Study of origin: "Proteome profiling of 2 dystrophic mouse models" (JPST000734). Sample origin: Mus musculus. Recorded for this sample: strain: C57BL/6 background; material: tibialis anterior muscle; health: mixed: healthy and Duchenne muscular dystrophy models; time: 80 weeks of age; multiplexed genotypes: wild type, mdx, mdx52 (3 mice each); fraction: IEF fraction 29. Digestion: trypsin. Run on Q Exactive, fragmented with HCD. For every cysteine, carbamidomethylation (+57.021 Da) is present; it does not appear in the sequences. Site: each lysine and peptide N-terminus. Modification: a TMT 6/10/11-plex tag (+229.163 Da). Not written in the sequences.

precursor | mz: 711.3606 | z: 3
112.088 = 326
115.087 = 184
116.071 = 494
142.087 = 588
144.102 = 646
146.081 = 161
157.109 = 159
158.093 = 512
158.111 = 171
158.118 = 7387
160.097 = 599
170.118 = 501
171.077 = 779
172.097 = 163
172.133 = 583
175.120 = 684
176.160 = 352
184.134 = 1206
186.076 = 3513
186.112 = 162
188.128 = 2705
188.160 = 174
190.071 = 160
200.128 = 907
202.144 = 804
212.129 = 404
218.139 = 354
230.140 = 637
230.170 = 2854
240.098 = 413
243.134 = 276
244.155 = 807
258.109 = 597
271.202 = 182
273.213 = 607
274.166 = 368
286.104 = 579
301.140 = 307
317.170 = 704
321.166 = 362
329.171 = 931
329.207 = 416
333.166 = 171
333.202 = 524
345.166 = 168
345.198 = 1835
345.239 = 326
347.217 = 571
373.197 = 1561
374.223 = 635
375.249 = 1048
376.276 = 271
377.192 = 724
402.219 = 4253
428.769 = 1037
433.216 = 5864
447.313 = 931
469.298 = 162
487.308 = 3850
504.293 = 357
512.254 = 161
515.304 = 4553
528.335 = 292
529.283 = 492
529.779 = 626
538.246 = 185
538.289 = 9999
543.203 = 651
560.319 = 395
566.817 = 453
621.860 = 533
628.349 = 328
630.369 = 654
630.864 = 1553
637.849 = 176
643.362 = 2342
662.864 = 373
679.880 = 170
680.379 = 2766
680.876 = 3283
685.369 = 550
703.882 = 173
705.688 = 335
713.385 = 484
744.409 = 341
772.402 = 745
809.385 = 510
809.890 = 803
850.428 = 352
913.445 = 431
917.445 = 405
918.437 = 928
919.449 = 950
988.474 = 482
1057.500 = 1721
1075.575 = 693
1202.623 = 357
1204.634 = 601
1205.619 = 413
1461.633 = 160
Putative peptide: DGIP(ox)GSP(ox)GDP(ox)GKDGGSGR (likely)
Fragment matches: 538.29 [y9^2+] | 433.22 [y5] | 515.30 [b3] | 402.22 [b2] | 487.31 [a3] | 230.17 [tag ion] | 643.36 [int. DP(ox)GK] | 345.20 [b1] | 1057.50 [b9] | 809.89 [y15^2+ M+1] | 772.40 [b6] | 1075.58 [y9] | 175.12 [y1] | 543.20 [int. P(ox)GSP(ox)GD] | 374.22 [a2] | 529.78 [y9-17^2+] | 258.11 [int. P(ox)GS] | 286.10 [int. P(ox)GD] | 685.37 [b5] | 158.09 [y1-17] | 809.39 [y15^2+] | 529.28 [y9-18^2+] | 240.10 [int. P(ox)GS-18] | 850.43 [b13^2+] | 744.41 [a6] | 705.69 [prec-17^3+] | 628.35 [b4] | 112.09 [imm R-17] | 528.34 [int. P(ox)GK] | 157.11 [y1-18]